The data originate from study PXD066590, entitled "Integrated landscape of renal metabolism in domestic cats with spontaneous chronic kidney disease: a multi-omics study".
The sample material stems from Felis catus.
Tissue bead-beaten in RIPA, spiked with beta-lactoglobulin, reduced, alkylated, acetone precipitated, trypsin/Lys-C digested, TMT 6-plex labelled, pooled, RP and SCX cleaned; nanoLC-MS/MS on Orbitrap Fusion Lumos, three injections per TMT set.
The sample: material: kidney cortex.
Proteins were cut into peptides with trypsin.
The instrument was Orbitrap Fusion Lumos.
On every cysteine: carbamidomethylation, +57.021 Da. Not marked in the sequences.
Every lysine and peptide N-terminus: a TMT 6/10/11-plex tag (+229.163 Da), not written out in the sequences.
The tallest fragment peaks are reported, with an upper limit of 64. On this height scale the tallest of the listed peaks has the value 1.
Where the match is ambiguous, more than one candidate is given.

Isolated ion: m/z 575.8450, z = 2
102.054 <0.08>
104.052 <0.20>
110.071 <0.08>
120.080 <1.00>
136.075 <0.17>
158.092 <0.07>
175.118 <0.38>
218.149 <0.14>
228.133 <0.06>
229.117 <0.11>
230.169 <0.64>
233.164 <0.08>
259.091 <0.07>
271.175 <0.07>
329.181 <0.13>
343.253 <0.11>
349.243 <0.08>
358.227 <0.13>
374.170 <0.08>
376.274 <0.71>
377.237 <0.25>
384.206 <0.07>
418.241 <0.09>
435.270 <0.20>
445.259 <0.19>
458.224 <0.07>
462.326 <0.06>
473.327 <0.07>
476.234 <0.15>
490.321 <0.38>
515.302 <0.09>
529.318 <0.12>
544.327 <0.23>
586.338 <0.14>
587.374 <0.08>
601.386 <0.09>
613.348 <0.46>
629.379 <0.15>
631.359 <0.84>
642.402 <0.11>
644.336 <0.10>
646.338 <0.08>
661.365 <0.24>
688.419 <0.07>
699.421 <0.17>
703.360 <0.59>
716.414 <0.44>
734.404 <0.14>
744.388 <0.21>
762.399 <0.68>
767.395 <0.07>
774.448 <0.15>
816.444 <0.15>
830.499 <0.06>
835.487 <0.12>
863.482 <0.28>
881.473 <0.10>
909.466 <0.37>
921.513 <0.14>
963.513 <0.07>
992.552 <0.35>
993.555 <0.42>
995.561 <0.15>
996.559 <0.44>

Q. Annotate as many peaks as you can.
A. 175.118 (y1 +R); 435.270 (y3 +FI); 661.365 (y5 +PE); 774.448 (y6 +I); 377.237 (b1 +F); 490.321 (b2 +I); 587.374 (b3 +P); 716.414 (b4 +E); 863.482 (b5 +F); 158.092 (y1-NH3); 271.175 (y2-NH3); 418.241 (y3-NH3); 644.336 (y5-NH3); 349.243 (a1); 462.326 (a2); 688.419 (a4); 835.487 (a5); 374.170 (int(PEF)); 102.054 (imm E); 120.080 (imm F); 230.169 (tag ion)

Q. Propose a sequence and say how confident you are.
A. FIPEFIR (almost certain)

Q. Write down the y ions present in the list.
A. y1, y3, y5 and y6.

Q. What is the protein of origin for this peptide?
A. Dolichol-phosphate mannosyltransferase subunit 1 (A0ABI7ZFF2), residues 130 to 136 (shared; other genes: 1).